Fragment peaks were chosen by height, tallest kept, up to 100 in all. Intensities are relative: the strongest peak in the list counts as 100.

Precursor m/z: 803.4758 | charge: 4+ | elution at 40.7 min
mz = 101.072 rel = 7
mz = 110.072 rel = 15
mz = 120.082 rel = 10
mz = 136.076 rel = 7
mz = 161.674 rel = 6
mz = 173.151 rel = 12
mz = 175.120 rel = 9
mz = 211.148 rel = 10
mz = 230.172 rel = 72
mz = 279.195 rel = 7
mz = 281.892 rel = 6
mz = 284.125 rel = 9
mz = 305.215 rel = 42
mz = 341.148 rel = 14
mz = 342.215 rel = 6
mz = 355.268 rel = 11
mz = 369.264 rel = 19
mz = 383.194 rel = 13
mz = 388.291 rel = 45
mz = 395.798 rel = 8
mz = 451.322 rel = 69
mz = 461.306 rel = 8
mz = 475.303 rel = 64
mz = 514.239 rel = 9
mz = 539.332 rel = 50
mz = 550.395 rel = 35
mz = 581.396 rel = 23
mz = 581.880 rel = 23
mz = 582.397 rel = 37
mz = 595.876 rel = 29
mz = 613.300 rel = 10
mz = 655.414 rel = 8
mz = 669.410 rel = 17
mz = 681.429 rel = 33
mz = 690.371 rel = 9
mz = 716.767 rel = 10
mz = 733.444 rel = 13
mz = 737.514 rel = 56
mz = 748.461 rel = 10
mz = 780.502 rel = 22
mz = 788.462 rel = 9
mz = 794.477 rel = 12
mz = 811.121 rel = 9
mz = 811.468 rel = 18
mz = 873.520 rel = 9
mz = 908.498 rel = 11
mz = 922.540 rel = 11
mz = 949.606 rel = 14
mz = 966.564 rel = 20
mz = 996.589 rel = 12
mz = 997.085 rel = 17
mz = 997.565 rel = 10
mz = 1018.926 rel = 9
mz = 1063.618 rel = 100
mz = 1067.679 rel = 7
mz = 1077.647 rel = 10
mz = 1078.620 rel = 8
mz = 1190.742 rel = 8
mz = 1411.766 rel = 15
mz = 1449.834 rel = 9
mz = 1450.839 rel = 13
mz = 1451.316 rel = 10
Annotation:
101.07	Q immonium
120.08	F immonium
136.08	Y immonium
284.13	int(PGE)
305.22	whole tag
341.15	int(PDQ)
369.26	b1++
383.19	int(PGEV)
451.32	y1
475.30	b3++
514.24	int(PGEVM)
539.33	b4++
550.40	y2
595.88	b5++
613.30	int(PGEVMV)
669.41	b6++
681.43	y3
716.77	b10+++
733.44	b7++
737.51	b1
748.46	y8++
780.50	y4
811.12	b13+++
811.47	int(QSYK[TMTpro])
873.52	y10++
949.61	b3
966.56	y6
1063.62	y7
1077.65	b4
1190.74	b5
Proposed sequence: [TMTpro]-K[TMTpro]PDQIFQSYK[TMTpro]PGEVMVK[TMTpro], probability 0.99
Elemental formula: C123[13C]28H244N26[15N]8O38S | Calculated monoisotopic mass: 3209.8629 Da | Explained intensity: 61% | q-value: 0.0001 | Protein: Ubiquitin carboxyl-terminal hydrolase 47 (Usp47, Q8BY87) | Location: 701-717 | Protein's organism: Mus musculus | Measured neutral mass: 3209.874 Da | Order not fixed by the main ion series: P2-D3, S8-Y9, G12-E13

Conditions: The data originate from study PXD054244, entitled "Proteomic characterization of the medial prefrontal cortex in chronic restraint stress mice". The sample originates from Mus musculus. The sample: material: medial prefrontal cortex. Proteolytic enzyme: trypsin. Acquisition instrument: Orbitrap Fusion Lumos.